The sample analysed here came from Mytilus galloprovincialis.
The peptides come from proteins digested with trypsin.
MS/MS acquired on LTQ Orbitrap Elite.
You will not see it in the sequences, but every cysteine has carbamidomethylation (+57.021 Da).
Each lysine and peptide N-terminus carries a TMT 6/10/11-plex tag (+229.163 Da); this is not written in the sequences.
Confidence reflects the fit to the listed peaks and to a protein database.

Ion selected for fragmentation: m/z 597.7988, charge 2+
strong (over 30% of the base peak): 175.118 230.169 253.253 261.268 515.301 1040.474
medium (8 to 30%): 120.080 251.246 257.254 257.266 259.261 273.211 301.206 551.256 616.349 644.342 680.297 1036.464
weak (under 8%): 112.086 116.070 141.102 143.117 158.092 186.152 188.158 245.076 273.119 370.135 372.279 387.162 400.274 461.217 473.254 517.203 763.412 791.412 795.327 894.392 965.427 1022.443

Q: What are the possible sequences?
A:
1) AVDEFNDR, near certain

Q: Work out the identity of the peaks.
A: {"imm(R-NH3)": 112.086, "imm(F)": 120.080, "y1-NH3": 158.092, "y1": 175.118, "tag ion": 230.169, "y2-NH3": 273.119, "a1": 273.211, "b1": 301.206, "a2": 372.279, "y3-NH3": 387.162, "b2": 400.274, "b3": 515.301, "y4": 551.256, "a4": 616.349, "b4": 644.342, "y5": 680.297, "a5": 763.412, "b5": 791.412, "y6": 795.327, "y7": 894.392}

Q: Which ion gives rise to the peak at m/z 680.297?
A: m/z 680.297 is identified as y5, representing the last 5 residues (EFNDR), charge 1+.

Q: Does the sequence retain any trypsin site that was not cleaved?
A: There are none.

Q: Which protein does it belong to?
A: Spectrin beta (MGAL_10B018928, A0A8B6F9T9), residues 1560 to 1567.

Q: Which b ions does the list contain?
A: b1, b2, b3, b4 and b5.